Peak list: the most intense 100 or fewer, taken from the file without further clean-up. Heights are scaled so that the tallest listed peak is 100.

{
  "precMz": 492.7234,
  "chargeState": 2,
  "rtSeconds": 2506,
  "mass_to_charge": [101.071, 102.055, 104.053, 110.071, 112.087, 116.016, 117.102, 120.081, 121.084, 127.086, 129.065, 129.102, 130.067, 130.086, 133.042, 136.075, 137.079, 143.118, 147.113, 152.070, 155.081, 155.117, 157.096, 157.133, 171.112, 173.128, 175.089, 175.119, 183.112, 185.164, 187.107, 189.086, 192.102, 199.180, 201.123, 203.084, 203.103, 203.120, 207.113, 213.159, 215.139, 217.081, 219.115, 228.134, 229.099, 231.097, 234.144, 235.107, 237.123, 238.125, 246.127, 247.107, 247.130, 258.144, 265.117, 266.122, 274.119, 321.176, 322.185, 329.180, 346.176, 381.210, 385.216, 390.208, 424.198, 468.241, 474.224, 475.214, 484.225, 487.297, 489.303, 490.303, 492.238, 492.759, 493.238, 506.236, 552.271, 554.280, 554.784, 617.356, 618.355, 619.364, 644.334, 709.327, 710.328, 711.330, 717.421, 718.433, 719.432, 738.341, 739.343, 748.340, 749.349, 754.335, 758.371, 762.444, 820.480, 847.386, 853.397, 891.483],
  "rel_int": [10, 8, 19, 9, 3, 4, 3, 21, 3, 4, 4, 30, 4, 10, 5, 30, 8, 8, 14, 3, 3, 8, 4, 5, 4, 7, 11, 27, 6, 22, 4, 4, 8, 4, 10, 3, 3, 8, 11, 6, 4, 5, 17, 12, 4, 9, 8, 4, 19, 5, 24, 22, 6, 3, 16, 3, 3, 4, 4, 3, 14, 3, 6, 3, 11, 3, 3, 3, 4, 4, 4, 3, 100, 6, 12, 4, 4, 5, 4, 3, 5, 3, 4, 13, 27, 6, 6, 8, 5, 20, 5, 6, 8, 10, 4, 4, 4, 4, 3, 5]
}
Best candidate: M[+15.9949]VGEETFR
ID confidence: moderate, 80%
Other contenders: none found
Observed mass: 983.432 Da
Assignments: 102.055 imm E, 104.053 imm M, 112.087 imm R-NH3, 120.081 imm F, 121.084 imm F 13C, 175.119 y1, 183.112 b2-CH4SO, 219.115 a2, 229.099 b2-H2O, 247.107 b2, 322.185 y2, 552.271 y4, 738.341 y6, 739.343 y6 13C

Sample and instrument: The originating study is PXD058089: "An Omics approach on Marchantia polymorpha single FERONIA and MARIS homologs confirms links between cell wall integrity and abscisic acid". The biological source of the sample is Marchantia polymorpha. The sample: run type: fraction series; material: thallus with rhizoids; pooled conditions: Tak-1, Tak-2, Mpfer-1, Mpmri-1; extract: strong cation exchange fractionation; fraction: SCX fraction 7. The protease used was trypsin. Spectra from Q Exactive Plus, fragmentation method HCD.